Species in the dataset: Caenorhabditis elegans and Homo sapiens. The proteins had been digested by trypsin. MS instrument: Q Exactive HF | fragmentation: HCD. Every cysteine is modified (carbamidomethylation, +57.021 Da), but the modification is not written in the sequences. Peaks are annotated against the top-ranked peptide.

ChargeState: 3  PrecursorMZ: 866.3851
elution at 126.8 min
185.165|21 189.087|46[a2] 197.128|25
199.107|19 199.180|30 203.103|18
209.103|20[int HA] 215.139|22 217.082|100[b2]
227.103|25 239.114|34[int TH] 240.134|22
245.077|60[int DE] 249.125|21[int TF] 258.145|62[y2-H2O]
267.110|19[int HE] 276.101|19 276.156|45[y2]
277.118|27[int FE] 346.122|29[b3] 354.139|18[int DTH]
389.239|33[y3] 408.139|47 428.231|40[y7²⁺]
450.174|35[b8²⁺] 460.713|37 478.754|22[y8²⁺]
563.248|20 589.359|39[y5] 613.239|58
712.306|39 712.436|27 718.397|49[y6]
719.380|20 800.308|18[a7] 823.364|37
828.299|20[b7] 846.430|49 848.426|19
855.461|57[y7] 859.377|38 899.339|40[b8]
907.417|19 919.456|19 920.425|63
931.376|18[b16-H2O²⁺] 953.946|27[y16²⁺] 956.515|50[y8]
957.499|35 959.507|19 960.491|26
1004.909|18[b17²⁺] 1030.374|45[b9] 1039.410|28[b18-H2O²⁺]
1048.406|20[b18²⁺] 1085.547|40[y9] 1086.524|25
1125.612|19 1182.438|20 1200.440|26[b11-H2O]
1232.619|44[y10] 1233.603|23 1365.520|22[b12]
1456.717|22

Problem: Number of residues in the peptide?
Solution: Peptide length = 22 residues.

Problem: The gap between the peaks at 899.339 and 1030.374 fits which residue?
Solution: Between the peaks lies a gap of 131.035, matching methionine (M), for which the residue mass is 131.040.

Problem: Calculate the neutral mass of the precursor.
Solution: Subtract 1.00728 from the m/z and multiply the result by 3: 2596.133 Da.

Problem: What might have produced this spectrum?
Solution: TDEEDTHAMSTFFETHESLLEK 99%

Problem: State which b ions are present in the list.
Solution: b2, b3, b7, b8, b9, b12, b17 and b18.